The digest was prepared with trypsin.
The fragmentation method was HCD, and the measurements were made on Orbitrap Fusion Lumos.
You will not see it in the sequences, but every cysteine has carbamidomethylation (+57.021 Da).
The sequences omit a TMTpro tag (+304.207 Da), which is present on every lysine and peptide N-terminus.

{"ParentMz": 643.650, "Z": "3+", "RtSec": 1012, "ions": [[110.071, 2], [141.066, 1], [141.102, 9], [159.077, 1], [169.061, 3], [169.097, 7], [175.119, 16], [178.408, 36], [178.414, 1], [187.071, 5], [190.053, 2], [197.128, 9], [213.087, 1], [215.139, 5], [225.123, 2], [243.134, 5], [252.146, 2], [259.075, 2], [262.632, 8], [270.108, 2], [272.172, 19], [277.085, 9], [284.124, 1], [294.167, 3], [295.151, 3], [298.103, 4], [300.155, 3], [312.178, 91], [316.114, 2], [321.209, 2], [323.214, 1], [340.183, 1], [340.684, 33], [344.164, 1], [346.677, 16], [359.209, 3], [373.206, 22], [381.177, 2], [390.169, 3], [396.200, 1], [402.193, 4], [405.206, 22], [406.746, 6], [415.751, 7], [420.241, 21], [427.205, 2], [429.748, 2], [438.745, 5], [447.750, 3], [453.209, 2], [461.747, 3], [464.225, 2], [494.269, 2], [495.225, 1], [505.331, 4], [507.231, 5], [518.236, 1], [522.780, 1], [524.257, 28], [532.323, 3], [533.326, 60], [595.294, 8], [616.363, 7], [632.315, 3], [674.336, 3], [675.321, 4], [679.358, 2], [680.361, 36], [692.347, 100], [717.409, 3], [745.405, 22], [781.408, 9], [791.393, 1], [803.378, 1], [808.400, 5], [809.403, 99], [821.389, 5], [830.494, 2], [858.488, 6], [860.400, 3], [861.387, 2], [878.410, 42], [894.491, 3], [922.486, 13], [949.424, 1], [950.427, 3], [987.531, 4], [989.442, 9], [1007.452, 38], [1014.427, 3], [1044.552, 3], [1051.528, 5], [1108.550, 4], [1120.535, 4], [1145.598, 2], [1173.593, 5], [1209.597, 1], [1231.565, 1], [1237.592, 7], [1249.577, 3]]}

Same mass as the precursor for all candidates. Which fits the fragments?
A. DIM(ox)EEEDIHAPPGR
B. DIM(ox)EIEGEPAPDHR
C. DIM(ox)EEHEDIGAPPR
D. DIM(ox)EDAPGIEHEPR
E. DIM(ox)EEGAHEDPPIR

B
Match counts for b and y ions: 7 for A, 21 for B, 8 for C, 8 for D and 8 for E.

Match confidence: confident, 99%
Identified fragments: y1+ (175.119); y2+ (312.178); y3+ (427.205); y4+ (524.257); y4++ (262.632); y5+ (595.294); y6+ (692.347); y6++ (346.677); y7+ (821.389); y8+ (878.410); y9+ (1007.452); y10+ (1120.535); y11+ (1249.577); b1+ (420.241); b2+ (533.326); b3+ (680.361); b4+ (809.403); b5+ (922.486); b6+ (1051.528); b7+ (1108.550); b8+ (1237.592); y2-H2O+ (294.167); y2-NH3+ (295.151); y4-NH3+ (507.231); y6-H2O+ (674.336); y6-NH3+ (675.321); y7-H2O+ (803.378); y7-H2O++ (402.193); y8-H2O+ (860.400); y8-NH3+ (861.387); y9-H2O+ (989.442); y9-H2O++ (495.225); y11-H2O+ (1231.565); b3-CH4SO+ (616.363); b4-CH4SO+ (745.405); b4-H2O+ (791.393); b5-CH4SO+ (858.488); b6-CH4SO+ (987.531); b7-CH4SO+ (1044.552); b8-CH4SO+ (1173.593); a2+ (505.331); a4+ (781.408); a5+ (894.491); a8+ (1209.597); int PA-CO (141.102); int EG-CO (159.077); int EG-H2O (169.061); int PA (169.097); int EG (187.071); int PD (213.087); int EI-CO (215.139); int EI-H2O (225.123); int EI (243.134); int M(ox)E-H2O (259.075); int M(ox)E (277.085); int GEP (284.124); int EGE-H2O (298.103); int IEG (300.155); int EGE (316.114); int PAPD (381.177); int IM(ox)E (390.169); int PAPDH (518.236); imm(H) (110.071)